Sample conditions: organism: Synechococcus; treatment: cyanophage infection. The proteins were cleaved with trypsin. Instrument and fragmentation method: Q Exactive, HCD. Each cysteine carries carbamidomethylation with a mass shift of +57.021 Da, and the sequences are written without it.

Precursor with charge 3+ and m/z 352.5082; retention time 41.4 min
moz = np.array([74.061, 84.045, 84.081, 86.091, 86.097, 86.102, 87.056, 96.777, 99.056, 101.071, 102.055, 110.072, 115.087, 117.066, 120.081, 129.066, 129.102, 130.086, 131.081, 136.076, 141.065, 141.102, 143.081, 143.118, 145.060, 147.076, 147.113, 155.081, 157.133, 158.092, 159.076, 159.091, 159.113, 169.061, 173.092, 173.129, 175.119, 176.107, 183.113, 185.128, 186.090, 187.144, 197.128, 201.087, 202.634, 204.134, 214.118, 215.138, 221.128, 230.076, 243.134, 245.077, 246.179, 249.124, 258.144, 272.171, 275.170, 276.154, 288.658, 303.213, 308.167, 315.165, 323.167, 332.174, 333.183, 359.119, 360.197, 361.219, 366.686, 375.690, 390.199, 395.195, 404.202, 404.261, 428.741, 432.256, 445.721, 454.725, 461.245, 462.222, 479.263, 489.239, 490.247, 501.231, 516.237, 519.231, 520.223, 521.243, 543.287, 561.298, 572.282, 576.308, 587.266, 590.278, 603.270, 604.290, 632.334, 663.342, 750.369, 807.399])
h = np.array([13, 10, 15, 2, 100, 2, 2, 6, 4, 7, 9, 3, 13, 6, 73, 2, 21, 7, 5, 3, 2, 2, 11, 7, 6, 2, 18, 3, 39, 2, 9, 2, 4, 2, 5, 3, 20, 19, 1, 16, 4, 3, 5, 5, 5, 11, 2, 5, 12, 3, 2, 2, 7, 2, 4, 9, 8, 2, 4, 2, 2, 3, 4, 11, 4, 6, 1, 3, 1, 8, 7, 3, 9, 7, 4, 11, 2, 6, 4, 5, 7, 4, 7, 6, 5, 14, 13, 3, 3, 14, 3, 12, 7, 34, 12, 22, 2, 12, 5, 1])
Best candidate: FTGSSGDTKR
Probability: 99%
Mods: none
Elemental formula: C43H70N14O17
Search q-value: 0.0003
Observed mass: 1054.503 Da
Stretches of unproven order: G6-D7
Identified fragments: 120.08 is F immonium, 175.12 is y1, 84.08 is K-NH3 immonium, 74.06 is T immonium, 663.34 is y6, 221.13 is a2, 576.31 is y5, 332.17 is y6^2+, 404.20 is y8^2+, 375.69 is y7^2+, 404.26 is y3, 454.73 is y9^2+, 202.63 is y3^2+, 750.37 is y7, 288.66 is y5^2+, 323.17 is y6-H2O^2+, 395.20 is y8-H2O^2+, 303.21 is y2, 158.09 is y1-NH3, 445.72 is y9-H2O^2+, 249.12 is b2, 807.40 is y8, 366.69 is y7-H2O^2+